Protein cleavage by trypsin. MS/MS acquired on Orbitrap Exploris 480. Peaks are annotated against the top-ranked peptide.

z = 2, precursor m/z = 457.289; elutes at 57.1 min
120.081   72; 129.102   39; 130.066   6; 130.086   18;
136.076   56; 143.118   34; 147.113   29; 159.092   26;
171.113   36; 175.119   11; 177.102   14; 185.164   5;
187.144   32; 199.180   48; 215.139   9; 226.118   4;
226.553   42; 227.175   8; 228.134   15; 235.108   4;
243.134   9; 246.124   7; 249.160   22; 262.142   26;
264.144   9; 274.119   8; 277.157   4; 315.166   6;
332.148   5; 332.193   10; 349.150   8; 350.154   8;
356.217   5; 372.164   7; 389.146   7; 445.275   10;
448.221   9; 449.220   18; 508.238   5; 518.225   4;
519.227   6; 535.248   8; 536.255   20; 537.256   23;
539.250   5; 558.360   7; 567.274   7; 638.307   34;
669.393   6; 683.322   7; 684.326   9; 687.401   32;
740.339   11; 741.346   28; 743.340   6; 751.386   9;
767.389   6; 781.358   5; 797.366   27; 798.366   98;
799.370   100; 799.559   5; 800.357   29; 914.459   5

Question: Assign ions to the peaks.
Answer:
m/z 147.113: y1 +K
m/z 332.193: y3 +NA
m/z 445.275: y4 +L
m/z 558.360: y5 +I
m/z 687.401: y6 +E
m/z 227.175: b2 +LI
m/z 356.217: b3 +E
m/z 129.102: y1-H2O
m/z 130.086: y1-NH3
m/z 315.166: y3-NH3
m/z 669.393: y6-H2O
m/z 199.180: a2

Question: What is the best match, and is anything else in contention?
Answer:
  LIEILNAK - 0.99

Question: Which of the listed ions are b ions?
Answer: b2 and b3.

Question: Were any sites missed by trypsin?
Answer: No missed sites.

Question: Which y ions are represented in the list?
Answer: y1, y3, y4, y5 and y6.